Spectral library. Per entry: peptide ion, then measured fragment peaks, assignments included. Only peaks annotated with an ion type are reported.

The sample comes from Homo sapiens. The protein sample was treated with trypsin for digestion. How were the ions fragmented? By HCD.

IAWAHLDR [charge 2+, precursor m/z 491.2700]
    611.329 100% = y5
    159.093 87% = immonium W
    175.120 82% = y1
    540.292 72% = y4
    797.410 56% = y6
    403.232 38% = y3
    270.649 36% = y4^2+
    157.134 32% = a2
    390.695 24% = y6-NH3^2+
    868.446 21% = y7
    258.125 20% = internal AW
    230.130 16% = internal AW-CO
    185.129 16% = b2
    110.072 15% = immonium H
    209.105 14% = internal AH
    399.208 13% = y6^2+
    290.148 12% = y2
    251.151 12% = internal HL
    395.184 10% = internal WAH
    306.169 10% = y5^2+
    434.728 10% = y7^2+
    371.210 8% = b3
    322.190 7% = internal AHL
    366.179 7% = internal HLD
    158.094 7% = y1-NH3
    442.248 6% = b4
    523.265 5% = y4-NH3
    437.215 4% = internal AHLD
    223.156 4% = internal HL-CO
    579.310 3% = b5
    594.304 3% = y5-NH3
    780.387 3% = y6-NH3
    329.163 3% = internal AWA
    466.222 3% = internal AWAH
    508.270 3% = internal WAHL
Assignment confidence: confident

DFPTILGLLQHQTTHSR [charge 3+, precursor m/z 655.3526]
    568.320 100% = y15^3+ isotope
    567.985 85% = y15^3+
    851.475 77% = y15^2+
    695.882 75% = y12^2+
    235.108 71% = a2
    639.340 65% = y11^2+
    752.425 60% = y13^2+
    802.948 47% = y14^2+
    199.108 22% = internal PT
    866.424 17% = y7
    294.181 16% = internal PTI-H2O
    171.113 15% = internal LG
    263.103 14% = b2
    181.098 14% = internal PT-H2O
    312.192 13% = internal PTI
    120.081 11% = immonium F
    729.365 11% = y6
    554.287 11% = y9^2+
    610.829 11% = y10^2+
    994.484 11% = y8
    601.306 10% = y5
    110.072 9% = immonium H
    433.716 9% = y7^2+
    842.469 8% = y15-H2O^2+
    425.276 8% = internal PTIL
    397.281 8% = internal ILGL
    1107.567 7% = y9
    399.210 6% = y3
    1277.670 6% = y11
    443.193 6% = b4-H2O
    556.278 5% = b5-H2O
    489.232 5% = y8-NH3^2+
    500.258 4% = y4
    595.382 4% = internal PTILGL
    175.119 4% = y1
    794.441 4% = y14-NH3^2+
    497.746 4% = y8^2+
    284.197 2% = internal ILG
    793.943 2% = y14-H2O^2+
    630.336 2% = y11-H2O^2+
    1220.650 2% = y10
    215.140 2% = internal TI
    630.830 2% = y11-NH3^2+
Assignment confidence: confident

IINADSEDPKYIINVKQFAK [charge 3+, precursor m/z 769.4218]
    199.180 100% = a2
    129.102 39% = y1-H2O
    249.160 33% = internal YI-CO
    227.176 28% = b2
    136.076 26% = immonium Y
    277.154 21% = internal YI
    724.933 19% = y12^2+
    226.155 18% = internal PK
    1040.531 16% = y18^2+
    186.087 15% = internal NA
    120.081 15% = immonium F
    1448.850 13% = y12
    147.113 12% = y1
    201.124 12% = y2-NH3
    834.482 11% = y7
    947.574 11% = y8
    341.217 10% = b3
    158.092 10% = internal NA-CO
    1223.720 9% = y10
    621.376 9% = y5
    228.134 9% = internal IN
    493.272 9% = y4
    1060.654 9% = y9
    365.224 9% = y3
    130.086 8% = y1-NH3
    218.150 7% = y2
    615.385 5% = internal PKYII
    475.264 5% = y4-H2O
    301.113 5% = internal NAD
    890.488 5% = y15^2+
    983.511 5% = y17^2+
    332.108 5% = internal DSE
    447.135 4% = internal DSED
    948.006 4% = y16^2+
    612.364 3% = y10^2+
    476.251 3% = y4-NH3
Assignment confidence: confident

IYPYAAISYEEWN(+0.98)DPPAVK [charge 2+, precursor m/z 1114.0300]
    511.324 100% = y5
    332.160 19% = internal PYA
    403.197 19% = internal PYAA
    1435.639 18% = y12
    516.281 18% = internal PYAAI
    679.344 17% = b6
    261.123 14% = internal YP
    233.129 12% = internal YP-CO
    792.428 11% = b7
    1185.550 8% = y10
    136.076 8% = immonium Y
    1348.626 7% = y11
    975.965 6% = y17^2+
    927.470 6% = y8
    1056.513 5% = y9
    249.159 5% = a2
    414.271 5% = y4
    365.218 5% = internal PPAV
    626.350 5% = y6
    651.354 4% = a6
    608.309 4% = b5
    277.154 4% = b2
    1548.728 4% = y13
    1619.763 4% = y14
    147.112 4% = y1
    764.430 3% = a7
    266.149 3% = internal PPA
    246.181 3% = y2
    580.312 3% = a5
    1057.499 3% = y18^2+
    603.316 3% = internal PYAAIS
    741.379 2% = y7
    374.206 2% = b3
    1690.828 2% = y15
    130.086 1% = y1-NH3
    861.450 1% = b8-H2O
    268.165 1% = internal PAV
    317.218 1% = y3
    169.097 1% = internal PA
    879.465 1% = b8
    1171.559 1% = b10
Assignment confidence: confident